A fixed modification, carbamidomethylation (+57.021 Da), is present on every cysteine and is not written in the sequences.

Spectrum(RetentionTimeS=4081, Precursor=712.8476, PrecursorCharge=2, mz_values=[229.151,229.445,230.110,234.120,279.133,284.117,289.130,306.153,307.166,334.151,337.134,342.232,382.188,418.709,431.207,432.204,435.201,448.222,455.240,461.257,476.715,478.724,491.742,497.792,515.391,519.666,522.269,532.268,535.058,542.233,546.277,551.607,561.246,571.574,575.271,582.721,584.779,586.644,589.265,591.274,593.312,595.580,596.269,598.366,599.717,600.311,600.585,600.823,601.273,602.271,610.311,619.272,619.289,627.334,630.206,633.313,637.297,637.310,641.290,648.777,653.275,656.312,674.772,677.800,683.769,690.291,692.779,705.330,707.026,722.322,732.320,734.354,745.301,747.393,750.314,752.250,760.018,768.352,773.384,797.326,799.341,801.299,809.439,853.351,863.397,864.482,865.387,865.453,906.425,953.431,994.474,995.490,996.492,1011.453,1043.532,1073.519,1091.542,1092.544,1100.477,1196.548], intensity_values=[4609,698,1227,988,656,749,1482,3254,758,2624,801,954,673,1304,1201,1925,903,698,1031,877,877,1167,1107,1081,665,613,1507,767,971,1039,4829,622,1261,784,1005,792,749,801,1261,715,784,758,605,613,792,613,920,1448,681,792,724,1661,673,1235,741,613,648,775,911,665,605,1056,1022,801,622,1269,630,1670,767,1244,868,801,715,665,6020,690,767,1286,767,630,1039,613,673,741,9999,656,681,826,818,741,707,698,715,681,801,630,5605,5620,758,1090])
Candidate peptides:
#1 WFPEGPTHMLPL: very high
Modifications: none; Formula: C69H97N15O16S; Theoretical neutral mass: 1423.6958 Da; Precursor error: -10.7 ppm; Backbone bonds with an ion: 6 of 11
Peak annotations: 1092.544 -> y10 isotope, 1091.542 -> y10, 546.277 -> y10²⁺, 229.151 -> y2, 306.153 -> a2, 334.151 -> b2, 431.207 -> b3, 1196.548 -> b10, 542.233 -> b9²⁺, 342.232 -> y3, 476.715 -> b8²⁺, 865.453 -> y8, 1073.519 -> y10-H2O

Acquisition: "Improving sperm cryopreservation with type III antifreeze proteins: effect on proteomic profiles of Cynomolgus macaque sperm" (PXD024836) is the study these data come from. The sample: organism: Macaca fascicularis; material: sperm. enzyme=trypsin. Note that the instrument was timsTOF Pro.